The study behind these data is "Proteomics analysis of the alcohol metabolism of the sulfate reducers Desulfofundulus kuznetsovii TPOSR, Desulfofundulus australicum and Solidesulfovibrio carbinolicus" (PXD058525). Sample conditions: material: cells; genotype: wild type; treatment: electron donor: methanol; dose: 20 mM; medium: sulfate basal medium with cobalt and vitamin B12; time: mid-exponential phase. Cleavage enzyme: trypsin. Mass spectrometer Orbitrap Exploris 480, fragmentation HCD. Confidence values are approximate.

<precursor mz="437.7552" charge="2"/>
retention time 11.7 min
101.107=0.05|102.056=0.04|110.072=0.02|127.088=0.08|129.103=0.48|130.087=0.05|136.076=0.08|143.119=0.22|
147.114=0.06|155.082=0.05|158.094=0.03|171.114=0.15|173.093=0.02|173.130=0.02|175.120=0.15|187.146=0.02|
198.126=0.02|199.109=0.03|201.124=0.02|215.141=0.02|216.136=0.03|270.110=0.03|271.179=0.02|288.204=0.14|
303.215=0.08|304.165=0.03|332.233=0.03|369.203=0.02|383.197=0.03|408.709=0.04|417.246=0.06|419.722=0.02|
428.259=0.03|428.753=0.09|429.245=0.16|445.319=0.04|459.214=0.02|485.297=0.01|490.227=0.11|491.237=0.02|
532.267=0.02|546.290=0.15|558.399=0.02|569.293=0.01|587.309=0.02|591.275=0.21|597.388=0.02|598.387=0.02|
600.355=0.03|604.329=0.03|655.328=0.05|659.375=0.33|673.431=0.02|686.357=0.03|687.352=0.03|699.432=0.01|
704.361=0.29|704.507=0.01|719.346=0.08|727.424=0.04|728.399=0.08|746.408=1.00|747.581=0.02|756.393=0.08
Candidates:
#1 KSLEEIR 99%
Theoretical neutral mass: 873.4920 Da
Precursor mass error: +4.4 ppm
Bonds covered: 6 of 6
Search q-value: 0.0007
Protein: DNA-directed RNA polymerase subunit alpha (rpoA, A0A4P6HMG9)
Explained peaks:
101.107=0.05 [a1]|102.056=0.04 [E immonium]|110.072=0.02 [?]|127.088=0.08 [?]|129.103=0.48 [?]|130.087=0.05 [?]|136.076=0.08 [?]|143.119=0.22 [?]|
147.114=0.06 [?]|155.082=0.05 [?]|158.094=0.03 [y1-NH3]|171.114=0.15 [?]|173.093=0.02 [?]|173.130=0.02 [internal SL-CO]|175.120=0.15 [y1]|187.146=0.02 [?]|
198.126=0.02 [b2-H2O]|199.109=0.03 [b2-NH3]|201.124=0.02 [internal SL]|215.141=0.02 [?]|216.136=0.03 [b2]|270.110=0.03 [?]|271.179=0.02 [y2-NH3]|288.204=0.14 [y2]|
303.215=0.08 [?]|304.165=0.03 [?]|332.233=0.03 [?]|369.203=0.02 [?]|383.197=0.03 [?]|408.709=0.04 [?]|417.246=0.06 [y3]|419.722=0.02 [?]|
428.259=0.03 [?]|428.753=0.09 [prec-H2O^2]|429.245=0.16 [prec-NH3^2]|445.319=0.04 [?]|459.214=0.02 [internal SLEE]|485.297=0.01 [?]|490.227=0.11 [?]|491.237=0.02 [?]|
532.267=0.02 [?]|546.290=0.15 [y4]|558.399=0.02 [?]|569.293=0.01 [b5-H2O]|587.309=0.02 [b5]|591.275=0.21 [?]|597.388=0.02 [?]|598.387=0.02 [?]|
600.355=0.03 [?]|604.329=0.03 [?]|655.328=0.05 [?]|659.375=0.33 [y5]|673.431=0.02 [?]|686.357=0.03 [?]|687.352=0.03 [?]|699.432=0.01 [?]|
704.361=0.29 [?]|704.507=0.01 [?]|719.346=0.08 [?]|727.424=0.04 [?]|728.399=0.08 [y6-H2O]|746.408=1.00 [y6]|747.581=0.02 [?]|756.393=0.08 [?]